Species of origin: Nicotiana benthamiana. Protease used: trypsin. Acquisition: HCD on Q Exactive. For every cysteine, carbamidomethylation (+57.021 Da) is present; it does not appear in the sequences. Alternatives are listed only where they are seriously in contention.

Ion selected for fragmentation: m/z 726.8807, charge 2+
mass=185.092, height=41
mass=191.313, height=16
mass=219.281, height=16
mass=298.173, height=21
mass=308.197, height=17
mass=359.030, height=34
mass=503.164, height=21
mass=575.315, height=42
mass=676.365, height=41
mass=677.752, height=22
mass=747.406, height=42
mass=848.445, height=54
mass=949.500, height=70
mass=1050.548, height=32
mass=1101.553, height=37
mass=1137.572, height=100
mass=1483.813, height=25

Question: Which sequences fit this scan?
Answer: TTISTTTATPTTTR
Assignment confidence: 0.99
Next best: nothing close

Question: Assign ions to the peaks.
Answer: y11 at 1137.57; y9 at 949.50; y8 at 848.45; y5 at 575.32; y7 at 747.41; b2-H2O at 185.09; y6 at 676.37; y10 at 1050.55; b3-H2O at 298.17